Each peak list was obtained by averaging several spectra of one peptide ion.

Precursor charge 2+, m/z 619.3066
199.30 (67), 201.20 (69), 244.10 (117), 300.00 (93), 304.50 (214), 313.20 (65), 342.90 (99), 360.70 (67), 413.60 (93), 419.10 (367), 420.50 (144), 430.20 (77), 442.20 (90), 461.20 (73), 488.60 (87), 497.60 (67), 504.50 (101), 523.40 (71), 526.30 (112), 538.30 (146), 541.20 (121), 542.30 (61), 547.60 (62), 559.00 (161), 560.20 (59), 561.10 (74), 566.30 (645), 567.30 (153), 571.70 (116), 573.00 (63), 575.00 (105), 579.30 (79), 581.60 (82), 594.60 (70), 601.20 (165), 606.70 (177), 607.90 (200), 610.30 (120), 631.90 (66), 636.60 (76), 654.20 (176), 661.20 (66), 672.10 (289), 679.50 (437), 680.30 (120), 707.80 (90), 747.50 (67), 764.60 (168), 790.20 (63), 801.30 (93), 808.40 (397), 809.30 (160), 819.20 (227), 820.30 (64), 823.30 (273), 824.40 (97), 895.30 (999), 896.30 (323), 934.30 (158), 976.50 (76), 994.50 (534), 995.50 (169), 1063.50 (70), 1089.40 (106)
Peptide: SGVVSELFDER
Estimated probability: 99%
Modified residues: none; Formula: C53H84N14O20; Intensity explained: 62%; Bonds covered: 8 of 10; Organism: Escherichia coli
Matched peaks:
199.30 67 none
201.20 69 none
244.10 117 b(3)
300.00 93 none
304.50 214 none
313.20 65 none
342.90 99 b(4)
360.70 67 none
413.60 93 none
419.10 367 y(3)
420.50 144 none
430.20 77 b(5)
442.20 90 none
461.20 73 none
488.60 87 none
497.60 67 y(8)++
504.50 101 none
523.40 71 none
526.30 112 none
538.30 146 none
541.20 121 b(6)-H2O
542.30 61 none
547.60 62 none
559.00 161 b(6)
560.20 59 none
561.10 74 none
566.30 645 y(4)
567.30 153 y(4) isotope
571.70 116 none
573.00 63 none
575.00 105 none
579.30 79 none
581.60 82 none
594.60 70 none
601.20 165 none
606.70 177 none
607.90 200 none
610.30 120 precursor-H2O++
631.90 66 none
636.60 76 none
654.20 176 b(7)-H2O
661.20 66 y(5)-H2O
672.10 289 b(7)
679.50 437 y(5)
680.30 120 none
707.80 90 none
747.50 67 none
764.60 168 none
790.20 63 y(6)-H2O
801.30 93 b(8)-H2O
808.40 397 y(6)
809.30 160 y(6) isotope
819.20 227 b(8)
820.30 64 b(8) isotope
823.30 273 none
824.40 97 none
895.30 999 y(7)
896.30 323 y(7) isotope
934.30 158 b(9)
976.50 76 y(8)-H2O
994.50 534 y(8)
995.50 169 y(8) isotope
1063.50 70 b(10)
1089.40 106 none

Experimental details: Sample origin: Escherichia coli. Fragmentation: CID. Fragment tolerance: 0.5 m/z.